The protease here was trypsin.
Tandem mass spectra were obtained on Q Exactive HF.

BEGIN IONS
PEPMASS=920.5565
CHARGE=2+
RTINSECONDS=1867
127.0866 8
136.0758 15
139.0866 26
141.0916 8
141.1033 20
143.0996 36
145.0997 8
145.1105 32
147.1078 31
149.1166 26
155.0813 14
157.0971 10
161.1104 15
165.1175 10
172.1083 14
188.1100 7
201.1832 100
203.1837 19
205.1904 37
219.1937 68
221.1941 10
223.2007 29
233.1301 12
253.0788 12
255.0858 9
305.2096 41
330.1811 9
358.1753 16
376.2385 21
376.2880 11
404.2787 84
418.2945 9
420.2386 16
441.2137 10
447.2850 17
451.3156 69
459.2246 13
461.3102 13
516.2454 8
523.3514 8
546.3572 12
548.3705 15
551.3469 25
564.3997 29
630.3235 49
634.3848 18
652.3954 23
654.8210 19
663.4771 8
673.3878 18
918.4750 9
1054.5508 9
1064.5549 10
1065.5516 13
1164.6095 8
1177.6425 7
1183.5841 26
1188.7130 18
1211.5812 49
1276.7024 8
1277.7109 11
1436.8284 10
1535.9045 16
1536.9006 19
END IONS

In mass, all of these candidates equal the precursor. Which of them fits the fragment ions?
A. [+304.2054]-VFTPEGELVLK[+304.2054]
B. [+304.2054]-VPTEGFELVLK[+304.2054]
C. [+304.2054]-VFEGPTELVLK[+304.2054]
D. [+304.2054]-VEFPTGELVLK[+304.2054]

Answer: A

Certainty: 99%
Annotation:
305.2096	cleaved tag
376.2880	a1+
404.2787	b1+
451.3156	y1+
523.3514	a2+
551.3469	b2+
564.3997	y2+
634.3848	b3-H2O+
652.3954	b3+
663.4771	y3+
1064.5549	b7+
1177.6425	b8+
1188.7130	y8+
1276.7024	b9+
1277.7109	b9+ 13C
1436.8284	y10+